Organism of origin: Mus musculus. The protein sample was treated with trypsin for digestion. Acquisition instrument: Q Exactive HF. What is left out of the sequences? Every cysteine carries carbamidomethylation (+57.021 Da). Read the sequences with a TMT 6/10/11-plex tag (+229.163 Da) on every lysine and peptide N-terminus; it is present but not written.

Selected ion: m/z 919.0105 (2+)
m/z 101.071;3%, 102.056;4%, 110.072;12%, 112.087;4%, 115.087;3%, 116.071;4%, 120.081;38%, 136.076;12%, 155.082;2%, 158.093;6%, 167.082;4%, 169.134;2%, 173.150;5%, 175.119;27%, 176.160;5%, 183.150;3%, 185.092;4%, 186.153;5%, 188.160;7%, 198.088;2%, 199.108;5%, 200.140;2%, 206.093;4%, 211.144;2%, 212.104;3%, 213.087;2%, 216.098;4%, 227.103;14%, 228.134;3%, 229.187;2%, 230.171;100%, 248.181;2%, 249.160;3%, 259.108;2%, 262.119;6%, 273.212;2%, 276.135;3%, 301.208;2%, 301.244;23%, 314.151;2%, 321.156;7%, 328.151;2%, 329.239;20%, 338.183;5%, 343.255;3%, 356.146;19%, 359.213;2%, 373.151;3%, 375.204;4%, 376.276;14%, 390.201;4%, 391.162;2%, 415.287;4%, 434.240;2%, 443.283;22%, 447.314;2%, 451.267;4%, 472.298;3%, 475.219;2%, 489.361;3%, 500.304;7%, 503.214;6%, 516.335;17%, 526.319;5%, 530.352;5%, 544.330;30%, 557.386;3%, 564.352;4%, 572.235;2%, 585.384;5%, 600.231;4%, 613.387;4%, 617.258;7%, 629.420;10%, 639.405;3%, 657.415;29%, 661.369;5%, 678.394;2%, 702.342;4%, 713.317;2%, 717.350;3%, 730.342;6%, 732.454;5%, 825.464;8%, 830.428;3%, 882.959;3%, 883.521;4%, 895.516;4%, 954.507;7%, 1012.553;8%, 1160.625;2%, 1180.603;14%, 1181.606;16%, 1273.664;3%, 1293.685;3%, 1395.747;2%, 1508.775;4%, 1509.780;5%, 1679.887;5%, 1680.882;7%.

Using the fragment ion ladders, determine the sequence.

Precursor m/z 919.0105 at 2+ works out to 1836.006 Da neutral mass.

y ladder from the C-terminus, baseline water + proton = 19.018:
y1 175.119: +156.101 = R
y2 338.183: +163.064 = Y
y3 451.267: +113.084 = L/I
y4 564.352: +113.085 = L/I
y5 678.394: +114.042 = N
y6 825.464: +147.070 = F
y7 954.507: +129.043 = E
y9 1180.603: +226.096 = a gap that fits E + P (order open)
y10 1293.685: +113.082 = L/I
y12 1508.775: +215.090 = a gap that fits N + T, or Q + S (order open)
What is left from the last y ion to MH+: 328.24 = V with the terminal +229.16

b ions in order from the N-terminus, measured from a proton (1.007):
b1 329.239: +328.232 = V with the terminal +229.16
b2 443.283: +114.044 = N
b3 544.330: +101.047 = T
b4 657.415: +113.085 = L/I
b ion 1012.553: +355.138 = an unresolved gap
b ion 1273.664: +261.111 = a gap that fits F + N (order open)

Together the steps give VNTL[gap 226.096]EFNLLYR, with each open stretch written as its mass. I and L are not distinguished.

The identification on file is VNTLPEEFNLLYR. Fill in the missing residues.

PE accounts for the 226.096 gap (calc. 226.095).
The peptide's calculated mass is 1835.998 Da.

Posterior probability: 99%
Identified fragments:
102.056 imm E
112.087 imm R-NH3
120.081 imm F
136.076 imm Y
158.093 y1-NH3
175.119 y1
183.150 int. LP-CO
198.088 int. NT-H2O
199.108 int. PE-CO
200.140 int. NL-CO
211.144 int. LP
216.098 int. NT
227.103 int. PE
228.134 int. NL
230.171 tag ion
262.119 int. FN
301.244 a1
321.156 y2-NH3
329.239 b1
338.183 y2
356.146 int. PEE
373.151 int. EFN-H2O
375.204 int. FNL
391.162 int. EFN
415.287 a2
434.240 y3-NH3
443.283 b2
451.267 y3
503.214 int. PEEF
516.335 a3
526.319 b3-H2O
544.330 b3
564.352 y4
617.258 int. PEEFN
629.420 a4
639.405 b4-H2O
657.415 b4
661.369 y5-NH3
678.394 y5
730.342 int. PEEFNL
825.464 y6
954.507 y7
1012.553 b7
1180.603 y9
1181.606 y9 iso1
1273.664 b9
1293.685 y10
1508.775 y12
1509.780 y12 iso1